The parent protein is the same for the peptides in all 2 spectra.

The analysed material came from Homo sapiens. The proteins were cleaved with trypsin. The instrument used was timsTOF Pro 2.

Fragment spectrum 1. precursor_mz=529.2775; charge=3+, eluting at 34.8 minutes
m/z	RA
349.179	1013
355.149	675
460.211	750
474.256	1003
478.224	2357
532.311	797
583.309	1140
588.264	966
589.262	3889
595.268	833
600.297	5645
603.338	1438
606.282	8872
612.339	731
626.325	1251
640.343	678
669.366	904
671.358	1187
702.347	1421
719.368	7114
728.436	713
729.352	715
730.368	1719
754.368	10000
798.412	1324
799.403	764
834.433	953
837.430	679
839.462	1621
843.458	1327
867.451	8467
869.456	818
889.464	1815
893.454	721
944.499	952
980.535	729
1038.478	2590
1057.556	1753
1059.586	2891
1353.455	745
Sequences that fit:
#1 KVEQDPGLLQESSR | confident
Peak assignments:
349.179  y3
460.211  y4-H2O
478.224  y4
588.264  y5-H2O
589.262  y5-NH3
600.297  b5
606.282  y5
702.347  y6-NH3
719.368  y6
729.352  y13^2
754.368  b7
839.462  a8
867.451  b8
889.464  y8
980.535  b9

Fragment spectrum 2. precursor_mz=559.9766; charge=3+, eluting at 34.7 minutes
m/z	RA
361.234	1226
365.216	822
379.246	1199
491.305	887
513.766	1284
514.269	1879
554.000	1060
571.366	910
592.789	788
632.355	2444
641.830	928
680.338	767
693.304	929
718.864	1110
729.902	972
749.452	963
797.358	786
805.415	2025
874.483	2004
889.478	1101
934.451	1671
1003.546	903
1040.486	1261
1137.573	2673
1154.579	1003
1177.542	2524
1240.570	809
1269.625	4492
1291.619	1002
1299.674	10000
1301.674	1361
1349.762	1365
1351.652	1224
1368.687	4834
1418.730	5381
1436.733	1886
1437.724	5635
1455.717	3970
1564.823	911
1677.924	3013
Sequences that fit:
#1 LKHPQAEEIEKDIK | confident
Peak assignments:
361.234  b3-H2O
379.246  b3
632.355  y5
641.830  y11-NH3^2
718.864  y12^2
874.483  y7
1003.546  y8
1299.674  y11
1418.730  b12
1436.733  y12
1564.823  y13

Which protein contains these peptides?
Envoplakin (EVPL, Q92817).